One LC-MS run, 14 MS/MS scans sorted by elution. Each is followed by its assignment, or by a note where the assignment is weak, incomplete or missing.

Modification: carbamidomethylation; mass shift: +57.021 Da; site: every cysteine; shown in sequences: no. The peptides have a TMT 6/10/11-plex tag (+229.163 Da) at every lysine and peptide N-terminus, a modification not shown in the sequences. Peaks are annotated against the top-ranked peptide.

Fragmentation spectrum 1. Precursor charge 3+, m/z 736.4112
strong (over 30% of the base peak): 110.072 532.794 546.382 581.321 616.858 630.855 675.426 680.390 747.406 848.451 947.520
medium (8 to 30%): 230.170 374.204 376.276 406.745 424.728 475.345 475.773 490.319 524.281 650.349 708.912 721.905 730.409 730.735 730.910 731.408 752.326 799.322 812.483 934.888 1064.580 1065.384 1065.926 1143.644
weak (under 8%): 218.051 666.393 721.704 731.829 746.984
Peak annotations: {"y1 +K": 376.276, "y2 +N": 490.319, "y3 +C": 650.349, "y4 +P": 747.406, "y4++": 374.204, "y5 +T": 848.451, "y5++": 424.728, "y6 +V": 947.520, "y8 +PV": 1143.644, "b6++": 475.773, "b7 +N": 1064.580, "b7++": 532.794, "b8++ +P": 581.321, "b9++ +V": 630.855, "b10++ +V": 680.390, "b11++ +T": 730.910, "b7-NH3++": 524.281, "b11-H2O++": 721.905, "prec-H2O+++": 730.409, "prec-NH3+++": 730.735, "imm(H)": 110.072, "intact tag": 230.170, "b11++ iso1": 731.408}
Assignment: RELHGQNPVVTPCNK, very strong, 99%
Theoretical neutral mass: 2206.2047 Da
Matched intensity: 73%
Protein: Cleavage and polyadenylation specificity factor subunit 6 (Cpsf6, A6IGS9)

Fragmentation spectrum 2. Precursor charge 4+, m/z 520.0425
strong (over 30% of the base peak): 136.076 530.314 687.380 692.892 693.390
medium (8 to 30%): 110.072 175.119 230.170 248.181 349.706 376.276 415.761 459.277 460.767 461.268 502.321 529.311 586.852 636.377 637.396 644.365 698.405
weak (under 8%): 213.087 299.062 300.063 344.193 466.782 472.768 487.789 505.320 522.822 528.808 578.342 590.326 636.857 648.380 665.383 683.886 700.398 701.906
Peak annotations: {"y1 +R": 175.119, "y6": 590.326, "y7 +P": 687.380, "y7++": 344.193, "y8++ +K": 522.822, "y9++ +Q": 586.852, "y10++ +D": 644.365, "y11++ +P": 692.892, "b2 +TQ": 459.277, "b3 +A": 530.314, "y9-NH3++": 578.342, "y11-H2O++": 683.886, "a3": 502.321, "internal-PD": 213.087, "internal-PDQK": 698.405, "imm(Y)": 136.076, "intact tag": 230.170, "y11++ iso1": 693.390}
Assignment: TQAYPDQKPGTSGLR, very strong, 99%
Theoretical neutral mass: 2076.1369 Da
Matched intensity: 70%
Protein: Phosphoglucomutase-1 (Pgm1, P38652)

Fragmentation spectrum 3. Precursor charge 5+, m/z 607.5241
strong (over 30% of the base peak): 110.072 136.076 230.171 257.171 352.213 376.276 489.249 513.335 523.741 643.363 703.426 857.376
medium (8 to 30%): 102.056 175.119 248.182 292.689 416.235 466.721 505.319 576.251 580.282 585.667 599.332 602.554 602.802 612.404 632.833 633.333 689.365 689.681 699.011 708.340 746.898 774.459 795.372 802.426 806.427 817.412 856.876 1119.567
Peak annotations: {"y1 +K": 376.276, "y2 +H": 513.335, "y2++": 257.171, "y3++ +A": 292.689, "b2 +DA": 416.235, "b5 +CII": 802.426, "b14+++": 699.011, "b17+++ +LIE": 817.412, "imm(E)": 102.056, "imm(H)": 110.072, "intact tag": 230.171}
Assignment: DACIIEKGEEHCGHLIEAHK, strong, 90%
Theoretical neutral mass: 3032.5780 Da
Matched intensity: 41%
Protein: Cytochrome c oxidase copper chaperone (Cox17, Q76MV3)
Probably mixed in: DINAYNGAAPTEK (3+), giving y2 505.319, b4 643.363, y5 774.459, b5 806.427, b9 1119.567

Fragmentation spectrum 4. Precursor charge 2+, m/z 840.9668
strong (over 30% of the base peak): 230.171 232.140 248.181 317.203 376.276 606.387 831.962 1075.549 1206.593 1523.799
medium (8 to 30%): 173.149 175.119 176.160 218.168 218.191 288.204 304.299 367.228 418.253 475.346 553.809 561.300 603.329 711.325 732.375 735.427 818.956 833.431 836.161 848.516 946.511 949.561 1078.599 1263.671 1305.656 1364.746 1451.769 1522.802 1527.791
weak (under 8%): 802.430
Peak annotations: {"y1 +K": 376.276, "y2 +V": 475.346, "y3 +M": 606.387, "y4 +E": 735.427, "y5 +I": 848.516, "y6 +T": 949.561, "y7 +E": 1078.599, "y9 +GQ": 1263.671, "y10 +T": 1364.746, "b1 +S": 317.203, "b2 +T": 418.253, "b4 +GQ": 603.329, "b5 +E": 732.375, "b6 +T": 833.431, "b7 +I": 946.511, "b8 +E": 1075.549, "b9 +M": 1206.593, "b10 +V": 1305.656, "prec-H2O++": 831.962, "intact tag": 230.171}
Assignment: STGQETIEMVK, very strong, 99%
Theoretical neutral mass: 1679.9170 Da
Matched intensity: 66%
Protein: Desmocollin 2 (Dsc2, D3ZJR7)

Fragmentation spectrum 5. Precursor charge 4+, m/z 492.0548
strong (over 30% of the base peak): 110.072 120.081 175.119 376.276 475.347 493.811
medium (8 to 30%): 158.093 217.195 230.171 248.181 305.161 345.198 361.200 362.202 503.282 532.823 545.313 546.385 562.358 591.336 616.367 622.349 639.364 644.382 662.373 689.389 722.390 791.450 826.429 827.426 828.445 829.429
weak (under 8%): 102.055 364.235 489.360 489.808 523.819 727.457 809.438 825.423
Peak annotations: {"y1 +K": 376.276, "y2 +V": 475.347, "b4": 727.457, "b4++": 364.235, "b7++ +LHS": 532.823, "b10++ +PSE": 689.389, "b7-H2O++": 523.819, "imm(E)": 102.055, "imm(H)": 110.072, "intact tag": 230.171}
Assignment: RLIDLHSPSEIVK, moderate, 65%

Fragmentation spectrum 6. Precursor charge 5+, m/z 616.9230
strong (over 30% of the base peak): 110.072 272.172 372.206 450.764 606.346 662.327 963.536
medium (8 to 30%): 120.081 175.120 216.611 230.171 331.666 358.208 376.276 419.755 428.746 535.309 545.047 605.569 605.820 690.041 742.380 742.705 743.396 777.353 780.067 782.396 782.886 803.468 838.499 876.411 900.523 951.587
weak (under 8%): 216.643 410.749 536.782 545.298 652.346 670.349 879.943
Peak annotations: {"y1 +R": 175.120, "y5": 662.327, "y5++": 331.666, "y6 +D": 777.353, "y12++": 879.943, "y14+++ +LH": 670.349, "y17+++ +LSE": 780.067, "b3 +GTF": 535.309, "b4 +A": 606.346, "b5++ +H": 372.206, "b6++ +L": 428.746, "b8++ +SE": 536.782, "b13+++": 652.346, "b14+++ +L": 690.041, "imm(H)": 110.072, "imm(F)": 120.081, "intact tag": 230.171}
Assignment: GTFAHLSELHCDKLHVDPENFR, very strong, 99%
Theoretical neutral mass: 3079.5704 Da
Matched intensity: 45%
Probably mixed in: IHSITGLPPAMQK (3+), giving y1 376.276, y5 803.468, b6 838.499, y6 900.523, b7 951.587

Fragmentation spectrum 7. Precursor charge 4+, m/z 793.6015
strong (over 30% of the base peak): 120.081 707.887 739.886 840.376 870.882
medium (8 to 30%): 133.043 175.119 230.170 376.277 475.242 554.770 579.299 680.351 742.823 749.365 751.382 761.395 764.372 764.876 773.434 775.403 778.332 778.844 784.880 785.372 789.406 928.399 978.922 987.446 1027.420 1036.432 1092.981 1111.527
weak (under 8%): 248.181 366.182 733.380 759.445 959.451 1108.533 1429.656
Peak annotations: {"y1 +R": 175.119, "y10": 1108.533, "y10++": 554.770, "y13++ +TCD": 742.823, "y16++ +GQA": 870.882, "y17++ +D": 928.399, "y18++ +T": 978.922, "y19++ +D": 1036.432, "y20++ +L": 1092.981, "b3 +FSD": 579.299, "b4 +T": 680.351, "b5 +C": 840.376, "b6 +F": 987.446, "y7-NH3": 789.406, "y19-H2O++": 1027.420, "a6": 959.451, "imm(F)": 120.081, "imm(C(cam))": 133.043, "intact tag": 230.170}
Assignment: FSDTCFLDTDGQATCDACAPGYTGRR, strong, 90%
Theoretical neutral mass: 3170.3695 Da
Matched intensity: 50%
Protein: Heparan sulfate proteoglycan 2 (Hspg2, F1LTJ5)

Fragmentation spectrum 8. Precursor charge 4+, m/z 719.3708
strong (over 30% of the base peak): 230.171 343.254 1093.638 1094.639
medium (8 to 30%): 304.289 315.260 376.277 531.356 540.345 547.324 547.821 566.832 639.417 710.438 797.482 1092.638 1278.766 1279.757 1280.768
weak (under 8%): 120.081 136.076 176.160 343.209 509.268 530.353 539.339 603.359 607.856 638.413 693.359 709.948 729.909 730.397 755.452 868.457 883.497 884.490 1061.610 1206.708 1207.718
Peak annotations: {"y3 +APR": 343.209, "y5 +FI": 603.359, "b6++": 566.832, "b9++ +PDN": 729.909, "imm(F)": 120.081, "imm(Y)": 136.076, "intact tag": 230.171}
Assignment: DSETLKPDNFEESGYTFIAPR, weak, 60%

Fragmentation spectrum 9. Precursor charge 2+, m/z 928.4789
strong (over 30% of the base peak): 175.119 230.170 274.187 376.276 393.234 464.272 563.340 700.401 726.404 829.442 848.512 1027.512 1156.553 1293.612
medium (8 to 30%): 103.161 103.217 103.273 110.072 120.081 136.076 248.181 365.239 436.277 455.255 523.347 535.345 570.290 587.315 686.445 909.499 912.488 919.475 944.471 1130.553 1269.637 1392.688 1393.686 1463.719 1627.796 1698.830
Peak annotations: {"y1 +R": 175.119, "y2 +V": 274.187, "y5 +PSE": 587.315, "y6 +L": 700.401, "y7 +E": 829.442, "y8 +D": 944.471, "y9 +W": 1130.553, "y10 +Y": 1293.612, "y11 +V": 1392.688, "y12 +A": 1463.719, "b1 +Y": 393.234, "b2 +A": 464.272, "b3 +V": 563.340, "b4 +Y": 726.404, "b5 +W": 912.488, "b6 +D": 1027.512, "b7 +E": 1156.553, "b8 +L": 1269.637, "y5-NH3": 570.290, "a1": 365.239, "a2": 436.277, "a3": 535.345, "prec-H2O++": 919.475, "imm(Y)": 136.076, "intact tag": 230.170, "y11 iso1": 1393.686}
Assignment: YAVYWDELPSEVR, very strong, 99%
Theoretical neutral mass: 1854.9355 Da
Matched intensity: 77%

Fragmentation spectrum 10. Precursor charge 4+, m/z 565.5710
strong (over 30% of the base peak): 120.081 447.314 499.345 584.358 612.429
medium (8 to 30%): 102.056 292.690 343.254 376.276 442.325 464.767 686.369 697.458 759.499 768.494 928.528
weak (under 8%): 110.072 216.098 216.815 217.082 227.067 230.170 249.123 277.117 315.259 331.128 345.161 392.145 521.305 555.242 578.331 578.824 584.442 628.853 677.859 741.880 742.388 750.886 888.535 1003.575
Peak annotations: {"y1 +K": 376.276, "y4 +RLN": 759.499, "y5 +E": 888.535, "y6 +D": 1003.575, "b1 +I": 343.254, "a1": 315.259, "imm(E)": 102.056, "intact tag": 230.170}
Assignment: ILDSVGIEAEDERLNK, strong, 85%
Theoretical neutral mass: 2258.2524 Da
Matched intensity: 15%
Protein: Large ribosomal subunit protein P2 (Rplp2l3, D3ZN03)

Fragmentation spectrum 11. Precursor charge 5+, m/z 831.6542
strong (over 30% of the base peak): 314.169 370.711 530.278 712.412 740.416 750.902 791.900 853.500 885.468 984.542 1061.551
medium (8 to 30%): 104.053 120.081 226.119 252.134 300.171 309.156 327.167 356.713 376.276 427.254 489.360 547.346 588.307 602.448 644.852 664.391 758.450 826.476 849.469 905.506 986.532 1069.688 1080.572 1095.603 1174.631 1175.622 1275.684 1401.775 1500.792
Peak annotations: {"y6": 664.391, "y8 +GQ": 849.469, "y10 +PD": 1061.551, "y11 +L": 1174.631, "y12 +T": 1275.684, "y14 +PQ": 1500.792, "y14++": 750.902, "y17++ +PTA": 885.468, "b3 +ADN": 530.278, "b5 +PL": 740.416, "b6 +L": 853.500, "b7 +M": 984.542, "internal-PQ": 226.119, "internal-PQT-H2O": 309.156, "internal-PQT": 327.167, "imm(M)": 104.053}
Assignment: ADNPLLMPSTEPLVHSVQLLPTAPQTLPDGQPAHLAR, strong, 90%
Theoretical neutral mass: 4153.2197 Da
Matched intensity: 54%

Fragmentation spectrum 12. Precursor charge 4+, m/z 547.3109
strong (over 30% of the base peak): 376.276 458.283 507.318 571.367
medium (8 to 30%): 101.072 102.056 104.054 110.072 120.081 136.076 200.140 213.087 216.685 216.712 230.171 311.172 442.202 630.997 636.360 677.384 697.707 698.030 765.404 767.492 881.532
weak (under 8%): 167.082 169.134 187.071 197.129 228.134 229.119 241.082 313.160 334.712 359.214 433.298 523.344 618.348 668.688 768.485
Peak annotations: {"y1 +K": 376.276, "y2 +M": 507.318, "y3 +E": 636.360, "y4 +E": 765.404, "b1 +E": 359.214, "b2 +V": 458.283, "b3 +I": 571.367, "b5 +PV": 767.492, "b6 +N": 881.532, "y3-H2O": 618.348, "internal-PV-CO": 169.134, "internal-DA": 187.071, "internal-PV": 197.129, "internal-NI-CO": 200.140, "internal-NI": 228.134, "internal-LD": 229.119, "internal-PVN": 311.172, "imm(Q)": 101.072, "imm(E)": 102.056, "imm(M)": 104.054, "intact tag": 230.171}
Assignment: EVIPVNILDAQEEMK, very strong, 99%
Theoretical neutral mass: 2185.2070 Da
Matched intensity: 72%

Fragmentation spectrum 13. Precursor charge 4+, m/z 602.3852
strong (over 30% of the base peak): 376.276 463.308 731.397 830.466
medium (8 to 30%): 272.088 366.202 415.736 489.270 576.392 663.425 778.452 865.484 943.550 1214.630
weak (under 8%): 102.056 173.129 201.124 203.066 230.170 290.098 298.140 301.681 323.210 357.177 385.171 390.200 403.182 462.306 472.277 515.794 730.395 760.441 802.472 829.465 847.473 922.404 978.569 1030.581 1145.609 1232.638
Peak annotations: {"y1 +K": 376.276, "intact tag": 230.170}
Assignment: APLQGILQLGQDLKPK, weak, 60%

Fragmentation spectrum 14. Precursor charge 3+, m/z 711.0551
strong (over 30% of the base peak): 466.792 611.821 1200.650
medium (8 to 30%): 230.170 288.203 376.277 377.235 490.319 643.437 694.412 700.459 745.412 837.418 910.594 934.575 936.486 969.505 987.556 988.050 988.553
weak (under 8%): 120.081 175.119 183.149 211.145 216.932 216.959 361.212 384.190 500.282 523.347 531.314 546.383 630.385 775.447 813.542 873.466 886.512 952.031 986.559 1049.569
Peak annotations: {"y1 +R": 175.119, "y2 +L": 288.203, "y4 +PD": 500.282, "y9": 969.505, "b5": 837.418, "b6 +V": 936.486, "b7 +L": 1049.569, "intact tag": 230.170}
Assignment: DSYIEVLLPLGSDPDLR, strong, 90%
Theoretical neutral mass: 2130.1411 Da
Matched intensity: 15%
Protein: Acyl-CoA thioesterase 9 (Acot9, F7ETS0)

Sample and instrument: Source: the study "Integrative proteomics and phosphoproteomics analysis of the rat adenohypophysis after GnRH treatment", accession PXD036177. Organism: Rattus norvegicus. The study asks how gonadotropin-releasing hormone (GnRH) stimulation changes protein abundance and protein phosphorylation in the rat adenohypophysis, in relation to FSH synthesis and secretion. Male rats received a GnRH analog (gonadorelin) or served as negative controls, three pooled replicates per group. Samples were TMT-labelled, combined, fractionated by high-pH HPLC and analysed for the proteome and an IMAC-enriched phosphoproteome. Recorded for this sample: material: adenohypophysis; multiplexed conditions: negative control and GnRH (gonadorelin) treated. Proteins were subjected to digestion with trypsin. Tandem mass spectra were obtained on Q Exactive HF by means of HCD fragmentation.